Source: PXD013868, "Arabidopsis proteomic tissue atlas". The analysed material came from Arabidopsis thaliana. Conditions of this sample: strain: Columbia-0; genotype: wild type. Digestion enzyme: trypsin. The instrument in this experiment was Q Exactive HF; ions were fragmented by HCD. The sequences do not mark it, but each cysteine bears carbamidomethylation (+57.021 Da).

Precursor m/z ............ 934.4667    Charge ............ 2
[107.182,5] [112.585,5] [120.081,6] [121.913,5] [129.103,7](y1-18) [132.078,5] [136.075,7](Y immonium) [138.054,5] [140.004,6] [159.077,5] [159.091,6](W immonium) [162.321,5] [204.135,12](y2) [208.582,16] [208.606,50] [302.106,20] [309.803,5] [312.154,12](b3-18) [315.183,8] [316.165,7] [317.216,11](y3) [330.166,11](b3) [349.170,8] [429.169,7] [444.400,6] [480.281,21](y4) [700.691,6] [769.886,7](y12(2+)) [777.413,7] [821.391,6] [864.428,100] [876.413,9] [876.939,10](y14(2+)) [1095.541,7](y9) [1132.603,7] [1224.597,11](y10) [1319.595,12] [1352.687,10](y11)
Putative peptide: DTIWKEEMQQVYLGK
Confidence in the match: 0.99
Molecular formula: C84H130N20O26S
Monoisotopic mass: 1866.9186 Da
Precursor mass error: +0.1 ppm
Intensity explained: 29%
Bond coverage: 8 of 14
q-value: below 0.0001
Protein match: AMP deaminase (AMPD, O80452)
Location: 816-830
Taxon: Arabidopsis thaliana
Measured neutral mass: 1866.919 Da
Order not fixed by the main ion series: T2-I3, E7-V11, G14-K15